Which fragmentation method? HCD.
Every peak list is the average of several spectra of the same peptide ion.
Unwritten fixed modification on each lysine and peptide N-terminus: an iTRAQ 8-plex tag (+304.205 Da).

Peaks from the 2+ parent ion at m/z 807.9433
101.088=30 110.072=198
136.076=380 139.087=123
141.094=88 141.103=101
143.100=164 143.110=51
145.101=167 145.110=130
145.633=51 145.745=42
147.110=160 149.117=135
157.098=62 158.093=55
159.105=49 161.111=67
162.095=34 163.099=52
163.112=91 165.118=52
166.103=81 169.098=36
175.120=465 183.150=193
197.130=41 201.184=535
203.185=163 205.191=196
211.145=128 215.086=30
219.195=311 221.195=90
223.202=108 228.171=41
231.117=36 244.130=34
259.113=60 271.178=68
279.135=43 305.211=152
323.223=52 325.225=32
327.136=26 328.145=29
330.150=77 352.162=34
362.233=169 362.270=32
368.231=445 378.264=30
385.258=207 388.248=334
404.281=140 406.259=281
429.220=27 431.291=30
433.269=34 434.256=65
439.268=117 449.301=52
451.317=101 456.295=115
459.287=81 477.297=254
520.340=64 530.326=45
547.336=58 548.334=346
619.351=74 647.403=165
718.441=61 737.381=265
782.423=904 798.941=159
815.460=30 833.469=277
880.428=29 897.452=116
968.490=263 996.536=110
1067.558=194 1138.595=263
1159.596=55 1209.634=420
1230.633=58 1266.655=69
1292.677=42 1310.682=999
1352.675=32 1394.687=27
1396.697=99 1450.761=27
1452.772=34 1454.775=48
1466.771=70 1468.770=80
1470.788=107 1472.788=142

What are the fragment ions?
- y1, 175.120
- y3, 385.258
- y4, 456.295
- y5, 619.351
- y6, 782.423
- y7, 897.452
- y8, 968.490
- y9, 1067.558
- y10, 1138.595
- y11, 1209.634
- b1, 406.259
- b2, 477.297
- b3, 548.334
- b4, 647.403
- b5, 718.441
- b6, 833.469
- b7, 996.536
- b8, 1159.596
- b9, 1230.633
- y1-NH3, 158.093
- y2-NH3, 271.178
- y3-NH3, 368.231
- y4-NH3, 439.268
- y7-NH3, 880.428
- b2-H2O, 459.287
- b3-H2O, 530.326
- b6-H2O, 815.460
- a1, 378.264
- a2, 449.301
- a3, 520.340
- parent-H2O(2+), 798.941
- int AP-CO, 141.103
- int AP, 169.098
- int PI-CO, 183.150
- int PI, 211.145
- int YY, 327.136
- imm. Y, 136.076
- whole tag, 305.211

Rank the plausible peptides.
1. TAAVADYYAPIR (99%)

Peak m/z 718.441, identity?
The peak at m/z 718.441 belongs to b5, i.e. the first 5 residues (TAAVA), charge 1+.

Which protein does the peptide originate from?
Formate dehydrogenase-O major subunit (fdoG, P32176), residues 265 to 276.